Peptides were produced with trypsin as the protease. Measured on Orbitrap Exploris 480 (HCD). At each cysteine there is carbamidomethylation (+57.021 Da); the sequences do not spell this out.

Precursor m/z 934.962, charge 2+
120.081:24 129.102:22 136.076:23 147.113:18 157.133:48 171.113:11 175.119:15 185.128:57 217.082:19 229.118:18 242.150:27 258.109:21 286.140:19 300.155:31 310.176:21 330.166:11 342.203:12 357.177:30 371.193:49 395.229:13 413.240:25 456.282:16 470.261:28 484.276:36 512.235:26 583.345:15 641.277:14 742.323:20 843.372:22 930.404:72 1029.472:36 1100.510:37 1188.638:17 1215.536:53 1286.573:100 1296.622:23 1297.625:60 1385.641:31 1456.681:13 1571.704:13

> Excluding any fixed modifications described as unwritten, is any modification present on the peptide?
No modifications to list.

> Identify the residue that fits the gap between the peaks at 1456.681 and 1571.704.
Gap of 115.023 observed, consistent with residue mass 115.027 for aspartate (D).

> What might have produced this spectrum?
ALLDAVADAVSTTESDYK
Estimated confidence: firm, 99%

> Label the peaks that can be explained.
147.11: y1 | 310.18: y2 | 512.24: y4 | 641.28: y5 | 742.32: y6 | 843.37: y7 | 930.40: y8 | 1029.47: y9 | 1100.51: y10 | 1215.54: y11 | 1286.57: y12 | 1385.64: y13 | 1456.68: y14 | 1571.70: y15 | 185.13: b2 | 413.24: b4 | 484.28: b5 | 583.35: b6 | 129.10: y1-H2O | 395.23: b4-H2O | 157.13: a2 | 456.28: a5 | 171.11: int AV | 217.08: int ES | 229.12: int LD | 242.15: int AVA | 258.11: int ADA | 286.14: int DAV | 300.16: int LDA | 342.20: int LLD | 357.18: int DAVA | 136.08: immonium Y

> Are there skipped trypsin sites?
There are none.